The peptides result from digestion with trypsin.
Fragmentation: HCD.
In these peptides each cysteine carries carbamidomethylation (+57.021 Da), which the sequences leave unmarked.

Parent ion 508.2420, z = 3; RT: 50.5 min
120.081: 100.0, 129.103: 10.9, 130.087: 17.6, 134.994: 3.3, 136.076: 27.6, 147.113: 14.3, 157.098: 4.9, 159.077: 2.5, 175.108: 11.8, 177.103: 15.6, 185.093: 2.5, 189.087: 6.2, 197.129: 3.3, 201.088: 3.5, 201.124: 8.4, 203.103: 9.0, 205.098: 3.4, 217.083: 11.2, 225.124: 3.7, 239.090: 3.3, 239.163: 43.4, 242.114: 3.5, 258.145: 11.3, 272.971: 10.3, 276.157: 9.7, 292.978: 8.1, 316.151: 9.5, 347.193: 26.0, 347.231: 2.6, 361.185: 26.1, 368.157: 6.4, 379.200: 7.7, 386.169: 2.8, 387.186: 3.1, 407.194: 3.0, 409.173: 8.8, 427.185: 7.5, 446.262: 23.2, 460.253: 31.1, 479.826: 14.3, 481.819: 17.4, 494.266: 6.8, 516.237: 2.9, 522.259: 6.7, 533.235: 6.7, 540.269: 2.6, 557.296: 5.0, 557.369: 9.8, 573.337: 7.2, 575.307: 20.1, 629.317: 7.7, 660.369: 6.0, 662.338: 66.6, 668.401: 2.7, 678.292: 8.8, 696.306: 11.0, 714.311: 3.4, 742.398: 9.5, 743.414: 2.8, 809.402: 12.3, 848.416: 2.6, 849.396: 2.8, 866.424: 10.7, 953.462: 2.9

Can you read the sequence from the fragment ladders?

The 3+ precursor ion, m/z 508.2420, has neutral mass 1521.704 Da.

y series, reading in from the C-terminus, initial value water plus a proton (19.018):
y1 147.113: +128.095 = K
y2 276.157: +129.044 = E
y3 347.193: +71.036 = A
y4 446.262: +99.069 = V
y5 575.307: +129.045 = E
y6 662.338: +87.031 = S
y7 809.402: +147.064 = F
y8 866.424: +57.022 = G
y9 953.462: +87.038 = S
The gap from the last y ion to the whole peptide (MH+) is 569.25, which corresponds to residues left unassigned

b ions in order from the N-terminus, measured from a proton (1.007):
b2 203.103: +202.096 = a gap that may be A + M, or T + T (this step gives no order)
b4 407.194: +204.091 = a gap that may be F + G (this step gives no order)
b 714.311: +307.117 = a gap that may be C(+57.02) + F (this step gives no order)

The complement of y 953.462 lies 163.06 from b 407.194: Y

So far the sequence reads {202.096}{204.091}YSGFSEVAEK, with masses in place of the unread parts.

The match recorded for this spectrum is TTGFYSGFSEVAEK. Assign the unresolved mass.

- TT: calculated 202.095, observed 202.096
- GF: calculated 204.090, observed 204.091
Calculated mass 1521.699 Da; observed 1521.704 Da.

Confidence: almost certain
Annotated peaks: 147.113: y1, 276.157: y2, 347.193: y3, 446.262: y4, 575.307: y5, 662.338: y6, 809.402: y7, 866.424: y8, 953.462: y9, 203.103: b2, 407.194: b4, 714.311: b7, 129.103: y1-H2O, 130.087: y1-NH3, 258.145: y2-H2O, 557.296: y5-H2O, 848.416: y8-H2O, 849.396: y8-NH3, 185.093: b2-H2O, 242.114: b3-H2O, 696.306: b7-H2O, 175.108: a2, 379.200: a4, 159.077: TG internal, 177.103: GF-CO internal, 189.087: SE-CO internal, 201.088: AE internal, 205.098: GF internal, 217.083: SE internal, 316.151: SEV internal, 387.186: SEVA internal, 120.081: imm. F, 136.076: imm. Y